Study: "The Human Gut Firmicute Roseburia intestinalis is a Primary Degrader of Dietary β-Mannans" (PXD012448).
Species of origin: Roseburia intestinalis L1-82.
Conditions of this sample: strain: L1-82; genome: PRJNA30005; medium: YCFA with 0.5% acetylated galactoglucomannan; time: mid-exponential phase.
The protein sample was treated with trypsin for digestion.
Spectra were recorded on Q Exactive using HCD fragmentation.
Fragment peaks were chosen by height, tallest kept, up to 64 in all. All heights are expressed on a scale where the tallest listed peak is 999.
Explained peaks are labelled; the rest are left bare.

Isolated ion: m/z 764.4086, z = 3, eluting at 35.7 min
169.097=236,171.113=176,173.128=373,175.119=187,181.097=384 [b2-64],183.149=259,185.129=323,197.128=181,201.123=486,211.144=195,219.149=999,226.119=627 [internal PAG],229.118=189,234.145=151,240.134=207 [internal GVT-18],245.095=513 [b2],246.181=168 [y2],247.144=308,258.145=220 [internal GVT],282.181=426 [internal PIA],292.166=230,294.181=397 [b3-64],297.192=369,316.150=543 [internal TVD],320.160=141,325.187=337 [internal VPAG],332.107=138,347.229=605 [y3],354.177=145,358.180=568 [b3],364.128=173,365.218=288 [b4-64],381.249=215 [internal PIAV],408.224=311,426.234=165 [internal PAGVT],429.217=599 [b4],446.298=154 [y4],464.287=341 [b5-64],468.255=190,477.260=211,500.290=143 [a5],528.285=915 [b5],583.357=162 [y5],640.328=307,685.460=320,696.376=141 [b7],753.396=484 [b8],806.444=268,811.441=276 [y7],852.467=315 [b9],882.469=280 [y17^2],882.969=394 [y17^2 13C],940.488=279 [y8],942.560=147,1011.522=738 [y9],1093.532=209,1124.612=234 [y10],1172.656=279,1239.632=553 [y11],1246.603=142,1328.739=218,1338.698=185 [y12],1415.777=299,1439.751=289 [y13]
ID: M(+15.99)PIAVPAGVTVDIAENNHVTVK
Confidence in the match: 0.99
Alternatives: none in contention
Modifications: oxidation on M1
Molecular formula: C100H167N27O32S
Calculated mass: 2290.1991 Da
Matched intensity: 60%
Organism: Roseburia intestinalis
Observed mass: 2290.204 Da
Order not shown by the fragments: M1-P2, P6-A7, V21-K22